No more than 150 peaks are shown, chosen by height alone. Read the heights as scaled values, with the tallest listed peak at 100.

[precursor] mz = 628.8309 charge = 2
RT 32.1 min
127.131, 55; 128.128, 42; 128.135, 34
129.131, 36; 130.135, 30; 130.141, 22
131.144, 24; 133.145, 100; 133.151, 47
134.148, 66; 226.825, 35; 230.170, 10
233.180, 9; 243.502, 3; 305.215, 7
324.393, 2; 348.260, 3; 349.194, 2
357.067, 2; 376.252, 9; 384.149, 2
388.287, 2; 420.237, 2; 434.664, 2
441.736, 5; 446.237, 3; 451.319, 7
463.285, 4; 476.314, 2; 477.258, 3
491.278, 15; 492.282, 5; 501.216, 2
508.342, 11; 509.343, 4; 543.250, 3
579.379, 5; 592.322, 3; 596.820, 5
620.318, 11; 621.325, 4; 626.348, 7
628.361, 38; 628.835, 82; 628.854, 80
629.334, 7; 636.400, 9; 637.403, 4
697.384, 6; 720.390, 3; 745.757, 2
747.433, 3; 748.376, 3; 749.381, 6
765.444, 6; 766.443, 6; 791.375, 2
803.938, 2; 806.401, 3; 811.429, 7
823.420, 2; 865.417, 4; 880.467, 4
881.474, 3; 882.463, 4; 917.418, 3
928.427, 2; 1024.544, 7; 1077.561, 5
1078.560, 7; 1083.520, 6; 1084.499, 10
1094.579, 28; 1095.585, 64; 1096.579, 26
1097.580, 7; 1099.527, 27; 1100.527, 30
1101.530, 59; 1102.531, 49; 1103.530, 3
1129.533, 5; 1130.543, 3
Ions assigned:
| m/z | ion |
|---|---|
| 446.237 | y4 |
| 865.417 | y8 |
| 463.285 | b2 +(+304.21)-SA |
| 626.348 | b3 +Y |
| 697.384 | b4 +A |
| 811.429 | b5 +N |
| 882.463 | b6 +A |
| 543.250 | y5-17 |
| 620.318 | prec-17^2 |
| 628.835 | prec^2 |
| 305.215 | tag ion |
| 127.131 | tag reporter |
| 128.128 | tag reporter |
| 128.135 | tag reporter |
| 129.131 | tag reporter |
| 130.135 | tag reporter |
| 130.141 | tag reporter |
| 131.144 | tag reporter |
| 133.145 | tag reporter |
| 133.151 | tag reporter |
| 134.148 | tag reporter |
| 629.334 | prec^2 isotope |
Rank 1: (+304.21)-SAYANAAER (0.90)
Molecular formula: C47[13C]7H86N14[15N]2O18
Monoisotopic mass: 1255.6482 Da
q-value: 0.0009
Precursor neutral mass: 1255.647 Da
Order taken from the database: A7-R9
Another precursor seems to contribute: (+304.21)-ADEGAGK(+304.21), charge 2, m/z 628.36; its peaks: y1 451.319, b2 491.278, y2 508.342, y3 579.379, y4 636.400, b5 748.376, y5 765.444, y6 880.467

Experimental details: Proteins were proteolysed with trypsin. MS used: Orbitrap Fusion Lumos.